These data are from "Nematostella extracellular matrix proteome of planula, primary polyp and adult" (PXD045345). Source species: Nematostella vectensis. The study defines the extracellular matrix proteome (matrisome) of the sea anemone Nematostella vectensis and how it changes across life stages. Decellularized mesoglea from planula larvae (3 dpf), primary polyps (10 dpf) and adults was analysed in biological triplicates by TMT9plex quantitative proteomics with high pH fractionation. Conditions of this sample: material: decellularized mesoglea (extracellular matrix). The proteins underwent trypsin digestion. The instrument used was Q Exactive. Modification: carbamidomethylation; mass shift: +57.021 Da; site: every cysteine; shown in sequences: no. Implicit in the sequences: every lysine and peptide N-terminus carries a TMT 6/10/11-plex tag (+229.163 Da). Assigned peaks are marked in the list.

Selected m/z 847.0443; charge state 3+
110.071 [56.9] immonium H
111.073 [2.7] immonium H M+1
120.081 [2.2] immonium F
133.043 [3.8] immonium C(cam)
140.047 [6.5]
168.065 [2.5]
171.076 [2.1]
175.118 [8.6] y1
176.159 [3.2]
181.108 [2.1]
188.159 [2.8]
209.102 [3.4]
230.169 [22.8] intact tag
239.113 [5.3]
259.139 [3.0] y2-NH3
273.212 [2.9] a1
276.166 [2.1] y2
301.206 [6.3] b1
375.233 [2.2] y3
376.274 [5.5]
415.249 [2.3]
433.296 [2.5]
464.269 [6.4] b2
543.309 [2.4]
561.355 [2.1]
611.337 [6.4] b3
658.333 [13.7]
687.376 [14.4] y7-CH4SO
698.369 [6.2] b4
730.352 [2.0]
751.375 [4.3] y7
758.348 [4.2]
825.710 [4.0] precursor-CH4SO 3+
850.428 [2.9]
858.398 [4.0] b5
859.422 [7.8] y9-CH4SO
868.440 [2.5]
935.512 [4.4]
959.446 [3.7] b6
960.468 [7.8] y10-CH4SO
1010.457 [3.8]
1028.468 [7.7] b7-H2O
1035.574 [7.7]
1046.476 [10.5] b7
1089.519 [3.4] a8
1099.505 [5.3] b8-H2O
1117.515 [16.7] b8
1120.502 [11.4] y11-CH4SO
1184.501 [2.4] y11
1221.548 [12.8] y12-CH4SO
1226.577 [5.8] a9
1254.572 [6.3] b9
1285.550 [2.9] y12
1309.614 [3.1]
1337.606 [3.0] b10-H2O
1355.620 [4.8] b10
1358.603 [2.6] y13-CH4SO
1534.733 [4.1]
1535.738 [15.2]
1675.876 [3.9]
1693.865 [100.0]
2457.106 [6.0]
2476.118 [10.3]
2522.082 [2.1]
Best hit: AYFSCTSAHTCTGDGTAM(ox)VTR - 99%
Chemical formula: C101[13C]4H164N29[15N]O37S3; Precursor error: -1.2 ppm; Cleavages seen: 14 of 20